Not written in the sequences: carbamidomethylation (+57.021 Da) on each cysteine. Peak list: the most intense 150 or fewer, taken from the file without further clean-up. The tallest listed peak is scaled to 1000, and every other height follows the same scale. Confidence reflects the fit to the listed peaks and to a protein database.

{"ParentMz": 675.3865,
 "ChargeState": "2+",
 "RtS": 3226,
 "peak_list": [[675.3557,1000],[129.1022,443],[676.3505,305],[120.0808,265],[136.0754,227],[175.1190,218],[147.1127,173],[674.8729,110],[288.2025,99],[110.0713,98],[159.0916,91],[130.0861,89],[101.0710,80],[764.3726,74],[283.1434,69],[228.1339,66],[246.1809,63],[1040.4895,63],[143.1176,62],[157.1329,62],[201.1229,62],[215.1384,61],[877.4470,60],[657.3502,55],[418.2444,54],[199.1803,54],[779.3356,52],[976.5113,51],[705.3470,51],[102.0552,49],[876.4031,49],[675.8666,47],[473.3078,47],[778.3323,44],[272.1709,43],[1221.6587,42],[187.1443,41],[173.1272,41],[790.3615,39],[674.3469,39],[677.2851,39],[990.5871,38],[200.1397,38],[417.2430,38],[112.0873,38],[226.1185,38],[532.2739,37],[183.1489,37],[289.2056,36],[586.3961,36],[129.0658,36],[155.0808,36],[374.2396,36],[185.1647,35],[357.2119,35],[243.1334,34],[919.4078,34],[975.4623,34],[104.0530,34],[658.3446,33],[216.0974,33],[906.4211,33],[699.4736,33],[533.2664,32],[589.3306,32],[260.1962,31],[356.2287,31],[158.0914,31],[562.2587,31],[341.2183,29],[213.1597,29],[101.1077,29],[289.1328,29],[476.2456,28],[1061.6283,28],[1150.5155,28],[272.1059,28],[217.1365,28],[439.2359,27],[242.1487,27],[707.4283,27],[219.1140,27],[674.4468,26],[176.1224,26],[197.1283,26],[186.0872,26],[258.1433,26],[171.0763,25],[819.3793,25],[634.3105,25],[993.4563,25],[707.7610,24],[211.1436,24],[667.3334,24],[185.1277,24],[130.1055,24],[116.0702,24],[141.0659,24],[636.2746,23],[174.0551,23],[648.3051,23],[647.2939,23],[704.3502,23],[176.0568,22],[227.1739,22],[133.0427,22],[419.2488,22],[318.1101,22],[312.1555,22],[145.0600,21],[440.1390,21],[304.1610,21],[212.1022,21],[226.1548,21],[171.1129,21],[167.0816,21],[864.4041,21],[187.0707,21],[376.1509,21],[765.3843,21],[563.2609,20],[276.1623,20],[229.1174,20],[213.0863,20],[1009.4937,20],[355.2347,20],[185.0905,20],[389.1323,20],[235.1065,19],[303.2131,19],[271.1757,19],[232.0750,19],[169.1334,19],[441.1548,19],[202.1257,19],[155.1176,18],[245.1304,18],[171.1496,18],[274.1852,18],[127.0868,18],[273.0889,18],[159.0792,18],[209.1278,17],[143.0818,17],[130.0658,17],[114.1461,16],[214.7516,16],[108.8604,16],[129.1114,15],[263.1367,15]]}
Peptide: KCAYQILVQVK
Estimated confidence: very strong, 99%
Other possibilities: nothing close
PTMs: only the fixed ones; Chemical formula: C61H104N16O16S; Share of listed intensity explained: 24%; Backbone bonds with an ion: 9 of 10; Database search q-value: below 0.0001; Source protein: Serine/threonine-protein phosphatase 5 (PPP5C, P53041); Neutral mass: 1348.758 Da; Residues the ladder does not order: Y4-Q5
Interpreted peaks:
147.1127 y1 +K
246.1809 y2 +V
374.2396 y3 +Q
473.3078 y4 +V
586.3961 y5 +L
699.4736 y6 +I
990.5871 y8 +YQ
1061.6283 y9 +A
1221.6587 y10 +C
289.1328 b2 +KC
764.3726 b6
877.4470 b7 +L
439.2359 b7 2+
976.5113 b8 +V
129.1022 y1-H2O
130.0861 y1-NH3
356.2287 y3-H2O
357.2119 y3-NH3
272.1059 b2-NH3
101.1077 a1
341.2183 int. LVQ
355.2347 int. QIL
476.2456 int. AYQI
101.0710 imm Q
133.0427 imm C(cam)
136.0754 imm Y

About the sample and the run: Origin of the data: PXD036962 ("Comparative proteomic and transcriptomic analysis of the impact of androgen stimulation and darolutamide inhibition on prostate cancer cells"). The sample was sourced from Homo sapiens. Conditions of this sample: strain: VCaP; material: prostate cancer cell line. enzyme=trypsin. Run on Q Exactive Plus, fragmented with HCD.